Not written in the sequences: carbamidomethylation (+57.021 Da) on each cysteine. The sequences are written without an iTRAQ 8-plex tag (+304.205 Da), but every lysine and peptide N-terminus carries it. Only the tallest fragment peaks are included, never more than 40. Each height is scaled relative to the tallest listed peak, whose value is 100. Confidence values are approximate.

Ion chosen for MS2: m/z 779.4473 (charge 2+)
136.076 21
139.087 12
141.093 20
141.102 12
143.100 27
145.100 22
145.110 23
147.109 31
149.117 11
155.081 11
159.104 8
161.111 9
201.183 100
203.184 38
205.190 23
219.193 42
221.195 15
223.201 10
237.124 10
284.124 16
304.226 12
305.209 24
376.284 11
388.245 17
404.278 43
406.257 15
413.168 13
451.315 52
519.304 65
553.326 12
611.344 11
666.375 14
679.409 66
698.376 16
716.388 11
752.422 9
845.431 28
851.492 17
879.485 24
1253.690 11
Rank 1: VDFNVPMK
Match probability: 95%
Modifications: only the fixed ones
Chemical formula: C57[13C]14H116N16[15N]2O18S
Calculated monoisotopic mass: 1556.8846 Da
Share of listed intensity explained: 34%
Backbone bonds with an ion: 5 of 7
Order taken from the database: N4-V5, P6-M7
Interpreted peaks: y3 679.409 | b2 519.304 | y1 451.315 | b1 404.278 | cleaved tag 305.209 | b5 879.485 | a5 851.492 | b3 666.375 | a1 376.284

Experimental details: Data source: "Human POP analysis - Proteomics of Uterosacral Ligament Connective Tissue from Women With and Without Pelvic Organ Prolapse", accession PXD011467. The analysed material came from Homo sapiens. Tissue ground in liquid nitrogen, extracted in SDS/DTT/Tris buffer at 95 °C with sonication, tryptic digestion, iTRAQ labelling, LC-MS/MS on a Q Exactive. Experimental condition: material: uterosacral ligament connective tissue. The protease used was trypsin. Instrument of acquisition: Q Exactive.